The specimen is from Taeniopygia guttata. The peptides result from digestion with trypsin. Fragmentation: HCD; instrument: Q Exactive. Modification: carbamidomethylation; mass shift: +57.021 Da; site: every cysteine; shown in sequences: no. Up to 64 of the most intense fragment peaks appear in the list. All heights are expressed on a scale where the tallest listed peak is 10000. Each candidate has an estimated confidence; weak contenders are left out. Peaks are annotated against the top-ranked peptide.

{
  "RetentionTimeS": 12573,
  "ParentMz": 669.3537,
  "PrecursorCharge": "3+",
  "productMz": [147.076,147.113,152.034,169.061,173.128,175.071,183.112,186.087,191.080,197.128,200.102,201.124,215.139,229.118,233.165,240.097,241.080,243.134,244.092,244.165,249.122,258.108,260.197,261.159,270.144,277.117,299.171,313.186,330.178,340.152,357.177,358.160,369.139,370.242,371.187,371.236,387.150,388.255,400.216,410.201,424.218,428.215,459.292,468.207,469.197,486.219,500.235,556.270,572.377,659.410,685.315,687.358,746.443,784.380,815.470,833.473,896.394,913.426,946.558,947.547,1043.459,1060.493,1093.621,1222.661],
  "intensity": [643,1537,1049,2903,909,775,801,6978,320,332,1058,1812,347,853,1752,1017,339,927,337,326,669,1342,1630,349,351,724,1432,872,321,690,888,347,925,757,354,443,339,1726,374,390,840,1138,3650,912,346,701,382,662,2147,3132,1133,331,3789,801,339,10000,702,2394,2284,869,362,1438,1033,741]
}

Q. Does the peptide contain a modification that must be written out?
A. No modification to report.

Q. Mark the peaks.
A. 147.11 = y(1), 260.20 = y(2), 388.26 = y(3), 459.29 = y(4), 572.38 = y(5), 659.41 = y(6), 746.44 = y(7), 833.47 = y(8), 946.56 = y(9), 1093.62 = y(10), 1222.66 = y(11), 186.09 = b(2), 299.17 = b(3), 428.22 = b(4), 556.27 = b(5), 685.32 = b(6), 784.38 = b(7), 913.43 = b(8), 1060.49 = b(9), 370.24 = y(3)-H2O, 169.06 = b(2)-NH3, 410.20 = b(4)-H2O, 896.39 = b(8)-NH3, 1043.46 = b(9)-NH3, 400.22 = a(4), 147.08 = internal SS-CO, 173.13 = internal LS-CO, 175.07 = internal SS, 183.11 = internal LS-H2O, 200.10 = internal AQ, 201.12 = internal LS, 215.14 = internal LE-CO, 229.12 = internal EV, 233.17 = internal FL-CO, 240.10 = internal EQ-H2O, 243.13 = internal LE, 249.12 = internal EF-CO, 258.11 = internal EQ, 261.16 = internal FL, 277.12 = internal EF, 313.19 = internal LAQ, 340.15 = internal EVE-H2O, 357.18 = internal QEV, 358.16 = internal EVE, 369.14 = internal EQE-H2O, 387.15 = internal EQE, 486.22 = internal EQEV, 500.24 = internal LEQE

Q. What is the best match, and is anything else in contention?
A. {"GQLEQEVEFLSSSLAQLK": "99%"}

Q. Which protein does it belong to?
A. Prefoldin subunit 5 (PFDN5, A0A674H2H5), residues 20 to 37; it is shared, with other genes numbering 1.

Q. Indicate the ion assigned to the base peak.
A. The peak at m/z 833.473 comes from y(8), that is, the last 8 residues (SSSLAQLK), charge 1+.

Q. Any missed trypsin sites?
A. No, none.